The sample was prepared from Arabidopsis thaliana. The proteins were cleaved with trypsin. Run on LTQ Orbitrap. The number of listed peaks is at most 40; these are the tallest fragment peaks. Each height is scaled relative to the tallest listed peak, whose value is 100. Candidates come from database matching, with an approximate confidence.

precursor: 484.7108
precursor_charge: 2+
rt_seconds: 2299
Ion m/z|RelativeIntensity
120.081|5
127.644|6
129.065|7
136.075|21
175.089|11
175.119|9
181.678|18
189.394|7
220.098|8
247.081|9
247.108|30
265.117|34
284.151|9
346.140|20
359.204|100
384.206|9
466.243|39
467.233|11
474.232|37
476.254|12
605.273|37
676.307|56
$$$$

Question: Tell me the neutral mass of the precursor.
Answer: M = (m/z − 1.00728) × 2 = 967.407 Da.

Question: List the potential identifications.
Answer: EYAMDPSR (prob. 99%)

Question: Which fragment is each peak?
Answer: 359.20 y3, 676.31 y6, 605.27 y5, 474.23 y4, 265.12 a2, 136.08 immonium Y, 346.14 b3-18, 175.12 y1

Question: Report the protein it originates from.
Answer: Nitrate reductase [NADH] 2 (NIA2, P11035), residues 270 to 277 (other genes whose proteins hold it: 3).